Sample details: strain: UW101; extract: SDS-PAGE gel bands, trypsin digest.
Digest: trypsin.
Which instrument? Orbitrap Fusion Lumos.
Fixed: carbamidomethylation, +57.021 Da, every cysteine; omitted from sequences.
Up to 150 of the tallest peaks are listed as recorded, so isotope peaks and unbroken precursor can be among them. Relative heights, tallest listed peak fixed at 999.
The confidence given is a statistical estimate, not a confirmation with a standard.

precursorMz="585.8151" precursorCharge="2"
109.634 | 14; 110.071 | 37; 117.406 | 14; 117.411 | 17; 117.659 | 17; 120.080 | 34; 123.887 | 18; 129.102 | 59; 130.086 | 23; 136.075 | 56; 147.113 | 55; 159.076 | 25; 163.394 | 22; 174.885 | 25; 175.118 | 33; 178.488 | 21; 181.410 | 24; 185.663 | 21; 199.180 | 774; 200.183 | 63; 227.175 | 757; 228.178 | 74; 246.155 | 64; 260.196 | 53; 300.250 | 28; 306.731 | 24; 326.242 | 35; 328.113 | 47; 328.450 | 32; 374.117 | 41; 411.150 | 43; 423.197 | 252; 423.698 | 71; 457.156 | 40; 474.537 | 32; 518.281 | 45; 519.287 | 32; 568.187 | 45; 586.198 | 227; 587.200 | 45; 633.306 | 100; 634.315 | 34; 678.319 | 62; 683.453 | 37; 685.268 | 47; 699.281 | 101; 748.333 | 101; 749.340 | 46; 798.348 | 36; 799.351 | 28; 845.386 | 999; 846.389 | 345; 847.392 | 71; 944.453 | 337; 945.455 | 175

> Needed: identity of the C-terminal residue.
Residue: lysine (K).

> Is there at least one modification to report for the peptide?
Negative.

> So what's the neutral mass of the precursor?
1169.616 Da, the result of (m/z minus 1.00728) times 2.

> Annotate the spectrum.
129.102 = y1-H2O; 130.086 = y1-NH3; 147.113 = y1; 199.180 = a2; 200.183 = a2+i; 227.175 = b2; 228.178 = b2+i; 260.196 = y2; 326.242 = b3; 328.113 = internal PDD; 374.117 = internal DEE; 423.197 = y7^2; 423.698 = y7^2+i; 457.156 = internal PDDE; 518.281 = y4; 519.287 = y4+i; 586.198 = internal PDDEE; 587.200 = internal PDDEE+i; 633.306 = y5; 699.281 = internal PDDEEI; 748.333 = y6; 749.340 = y6+i; 845.386 = y7; 846.389 = y7+i; 847.392 = y7+2i; 944.453 = y8; 945.455 = y8+i

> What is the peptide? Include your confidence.
LIVPDDEEIK
Probability: 0.99

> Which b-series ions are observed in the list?
b2 and b3.

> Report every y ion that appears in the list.
y1, y2, y4, y5, y6, y7 and y8.

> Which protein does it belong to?
Ribosomal RNA small subunit methyltransferase H (rsmH, A5FIX6), residues 277 to 286.

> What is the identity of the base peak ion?
The peak at m/z 845.386 belongs to y7, i.e. the last 7 residues (PDDEEIK), charge 1+.